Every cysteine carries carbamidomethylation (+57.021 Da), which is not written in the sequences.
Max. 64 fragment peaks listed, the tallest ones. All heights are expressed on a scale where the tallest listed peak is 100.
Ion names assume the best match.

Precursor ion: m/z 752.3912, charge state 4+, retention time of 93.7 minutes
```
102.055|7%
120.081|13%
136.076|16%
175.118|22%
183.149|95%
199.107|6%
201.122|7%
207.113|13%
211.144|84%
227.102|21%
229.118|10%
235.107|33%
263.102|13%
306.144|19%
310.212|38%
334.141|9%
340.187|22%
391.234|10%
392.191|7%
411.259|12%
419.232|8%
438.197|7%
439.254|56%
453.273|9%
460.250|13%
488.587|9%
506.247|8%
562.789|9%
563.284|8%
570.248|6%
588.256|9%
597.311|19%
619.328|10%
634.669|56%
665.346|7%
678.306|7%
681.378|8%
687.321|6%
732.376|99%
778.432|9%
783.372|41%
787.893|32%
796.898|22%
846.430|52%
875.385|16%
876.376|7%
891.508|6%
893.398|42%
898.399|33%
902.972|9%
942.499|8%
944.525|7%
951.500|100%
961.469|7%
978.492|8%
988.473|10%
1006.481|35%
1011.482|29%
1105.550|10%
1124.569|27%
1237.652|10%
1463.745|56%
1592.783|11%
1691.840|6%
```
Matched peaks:
mz,ion
102.055,imm. E
136.076,imm. Y
175.118,y1+
183.149,internal-PI-CO
199.107,internal-EP-CO
201.122,internal-IS
207.113,a2+
211.144,internal-PI
227.102,internal-EP
229.118,internal-VE
235.107,b2+
306.144,b3+
310.212,internal-LVP
340.187,internal-PEI
391.234,a4+
392.191,y7++
419.232,b4+
439.254,internal-PIVE
453.273,internal-PEIL
460.250,y4+
488.587,y13+++
506.247,y9++
562.789,y10++
597.311,y5+
619.328,y11++
634.669,y17+++
665.346,internal-PIVEPE
681.378,internal-PEILLD
732.376,y13++
783.372,y7+
787.893,y14-H2O++
796.898,y14++
846.430,y15++
875.385,b9-H2O+
876.376,b9-NH3+
893.398,b9+
898.399,y8+
902.972,y16++
942.499,y17-H2O++
951.500,y17++
978.492,a10+
988.473,b10-H2O+
1006.481,b10+
1011.482,y9+
1105.550,b11+
1124.569,y10+
1237.652,y11+
1463.745,y13+
1592.783,y14+
Top candidate: YAAISQDSGLVPIVEPEILLDGEHGIDR - 99%
Modifications: none
Chemical formula: C133H212N34O45
Mass error: +0.4 ppm
Explained intensity: 91%
Protein match: Fructose-bisphosphate aldolase (AXG93_4542s1060, A0A176W271)
Location: 211-238
Precursor neutral mass: 3005.536 Da
Residues the ladder does not order: Y1-A2, S5-G9, P16-E17, G22-E23, G25-D27

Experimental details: Biological source: Marchantia polymorpha. Sample details: run type: fraction series; material: thallus with rhizoids; pooled conditions: Tak-1, Tak-2, Mpfer-1, Mpmri-1; extract: strong cation exchange fractionation; fraction: SCX fraction 8. Digestion: trypsin. Spectra were acquired by HCD fragmentation; the instrument was Q Exactive Plus.